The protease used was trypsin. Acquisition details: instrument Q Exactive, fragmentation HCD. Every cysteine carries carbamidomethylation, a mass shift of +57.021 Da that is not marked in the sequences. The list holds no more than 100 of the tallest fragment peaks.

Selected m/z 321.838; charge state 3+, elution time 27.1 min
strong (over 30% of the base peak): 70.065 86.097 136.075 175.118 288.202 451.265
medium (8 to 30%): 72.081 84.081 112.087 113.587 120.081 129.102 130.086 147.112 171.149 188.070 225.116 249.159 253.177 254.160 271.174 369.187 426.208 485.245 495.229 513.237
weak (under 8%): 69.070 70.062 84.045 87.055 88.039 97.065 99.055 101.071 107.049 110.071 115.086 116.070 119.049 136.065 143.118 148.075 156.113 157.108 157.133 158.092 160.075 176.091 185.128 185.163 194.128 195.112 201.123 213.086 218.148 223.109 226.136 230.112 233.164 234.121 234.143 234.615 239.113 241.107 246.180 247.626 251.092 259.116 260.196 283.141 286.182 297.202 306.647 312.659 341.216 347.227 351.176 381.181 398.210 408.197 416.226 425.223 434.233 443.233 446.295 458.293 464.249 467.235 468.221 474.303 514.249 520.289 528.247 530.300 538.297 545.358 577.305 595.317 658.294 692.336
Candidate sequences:
  RPDGSYIR (99%)
PTMs: none
Elemental formula: C41H66N14O13
Backbone bonds with an ion: 6 of 7
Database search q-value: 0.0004
Neutral mass: 962.492 Da
Order not fixed by the main ion series: R1-P2
Fragment annotation: 70.065 Imm-P, 86.097 Imm-L/I, 88.039 Imm-D, 112.087 Imm-R-NH3, 136.075 Imm-Y, 157.108 y1-H2O, 158.092 y1-NH3, 175.118 y1, 176.091 b3-H2O++, 213.086 internal PD, 226.136 y3++, 254.160 b2, 271.174 y2-NH3, 288.202 y2, 351.176 b3-H2O, 369.187 b3, 398.210 a4, 408.197 b4-H2O, 426.208 b4, 451.265 y3, 485.245 a5, 495.229 b5-H2O, 513.237 b5, 520.289 y4-H2O, 538.297 y4, 577.305 y5-H2O, 595.317 y5, 658.294 b6-H2O, 692.336 y6-H2O